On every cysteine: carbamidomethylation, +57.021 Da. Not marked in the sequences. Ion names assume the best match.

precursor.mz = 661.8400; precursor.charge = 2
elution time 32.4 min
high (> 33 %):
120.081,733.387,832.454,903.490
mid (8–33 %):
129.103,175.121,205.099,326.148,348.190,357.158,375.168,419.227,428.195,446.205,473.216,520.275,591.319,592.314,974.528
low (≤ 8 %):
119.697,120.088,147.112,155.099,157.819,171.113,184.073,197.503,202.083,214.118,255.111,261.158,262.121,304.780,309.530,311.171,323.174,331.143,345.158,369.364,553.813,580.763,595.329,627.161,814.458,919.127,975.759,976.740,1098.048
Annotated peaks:
147.112,y1
261.158,y3
348.190,y4
419.227,y5
520.275,y6
591.319,y7
733.387,y9
832.454,y10
903.490,y11
974.528,y12
205.099,b2
262.121,b3
129.103,y1-H2O
814.458,y10-H2O
331.143,b4-H2O
473.216,b6-H2O
171.113,internal-AV
184.073,internal-GGS-H2O
202.083,internal-GGS
214.118,internal-AAA
120.081,immonium F
Best candidate: FGGSAAVAAATASGGK (0.99)
Mods: none | Formula: C56H91N17O20 | Calculated mass: 1321.6626 Da | Share of listed intensity explained: 67% | Bond coverage: 12 of 15 | Residues whose order the peaks leave open: F1-G2

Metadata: Derived from Homo sapiens. MS/MS fragmentation: HCD.